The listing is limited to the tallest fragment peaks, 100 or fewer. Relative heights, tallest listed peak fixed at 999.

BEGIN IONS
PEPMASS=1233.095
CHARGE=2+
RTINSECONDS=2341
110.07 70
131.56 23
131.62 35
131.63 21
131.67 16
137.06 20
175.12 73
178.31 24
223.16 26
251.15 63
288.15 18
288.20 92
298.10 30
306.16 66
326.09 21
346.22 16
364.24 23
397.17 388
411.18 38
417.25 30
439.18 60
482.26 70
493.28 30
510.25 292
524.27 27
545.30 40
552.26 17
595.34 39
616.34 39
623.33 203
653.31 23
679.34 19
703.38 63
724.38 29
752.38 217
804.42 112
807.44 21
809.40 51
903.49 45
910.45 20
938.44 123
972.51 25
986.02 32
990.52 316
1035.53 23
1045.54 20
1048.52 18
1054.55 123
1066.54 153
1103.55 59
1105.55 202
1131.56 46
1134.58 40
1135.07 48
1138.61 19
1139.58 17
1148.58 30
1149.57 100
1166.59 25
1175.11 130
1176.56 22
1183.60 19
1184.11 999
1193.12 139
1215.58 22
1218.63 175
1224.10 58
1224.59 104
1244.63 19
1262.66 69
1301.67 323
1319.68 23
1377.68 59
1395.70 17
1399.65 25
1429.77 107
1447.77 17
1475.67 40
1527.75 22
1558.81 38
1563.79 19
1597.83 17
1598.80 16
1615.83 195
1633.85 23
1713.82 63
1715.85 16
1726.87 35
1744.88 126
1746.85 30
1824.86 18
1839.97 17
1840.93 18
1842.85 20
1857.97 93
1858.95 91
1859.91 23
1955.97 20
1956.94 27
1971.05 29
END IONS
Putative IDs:
#1 VC[Carbamidomethyl]HLLEGEKT[Phospho]IDSVTSAQELR (confident)
Mods: carbamidomethylation on C2 and phosphorylation on T10; Theoretical neutral mass: 2464.1669 Da; Protein: Insulin receptor (INSR, P06213); Position in protein: 338-358; Neutral mass: 2464.175 Da
Explained peaks: 110.07 -> imm H; 175.12 -> y1; 223.16 -> int HL-CO; 251.15 -> int HL; 288.20 -> y2; 298.10 -> int C[Carbamidomethyl]H; 364.24 -> int HLL; 397.17 -> b3; 411.18 -> int C[Carbamidomethyl]HL; 417.25 -> y3; 482.26 -> a4; 493.28 -> int HLLE; 510.25 -> b4; 524.27 -> int C[Carbamidomethyl]HLL; 545.30 -> y4; 595.34 -> a5; 616.34 -> y5; 623.33 -> b5; 703.38 -> y6; 724.38 -> a6; 752.38 -> b6; 804.42 -> y7; 809.40 -> b7; 903.49 -> y8; 910.45 -> a8; 938.44 -> b8; 972.51 -> y9-H2O; 986.02 -> y18-H3PO4 2+; 990.52 -> y9; 1048.52 -> b9-H2O; 1054.55 -> y19-H3PO4 2+; 1066.54 -> b9; 1103.55 -> y19 2+; 1105.55 -> y10; 1134.58 -> y20-H3PO4 2+; 1149.57 -> b10-H3PO4; 1184.11 -> precursor-H3PO4 2+; 1218.63 -> y11; 1224.10 -> precursor-H2O 2+; 1224.59 -> precursor-NH3 2+; 1262.66 -> b11-H3PO4; 1301.67 -> y12-H3PO4; 1377.68 -> b12-H3PO4; 1399.65 -> y12; 1429.77 -> y13-H3PO4; 1475.67 -> b12; 1527.75 -> y13; 1558.81 -> y14-H3PO4; 1563.79 -> b14-H3PO4; 1615.83 -> y15-H3PO4; 1713.82 -> y15; 1744.88 -> y16-H3PO4; 1824.86 -> y16-H2O; 1842.85 -> y16; 1857.97 -> y17-H3PO4; 1971.05 -> y18-H3PO4

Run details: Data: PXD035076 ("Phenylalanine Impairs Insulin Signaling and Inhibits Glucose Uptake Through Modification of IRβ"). Source species: Homo sapiens. The sample: strain: HepG2; material: cells; genotype: ectopic expression of FLAG-tagged insulin receptor; extract: anti-FLAG immunoprecipitation of insulin receptor, on-bead trypsin digest. The peptides come from proteins digested with trypsin. Fragmentation: HCD; instrument: Orbitrap Fusion Lumos.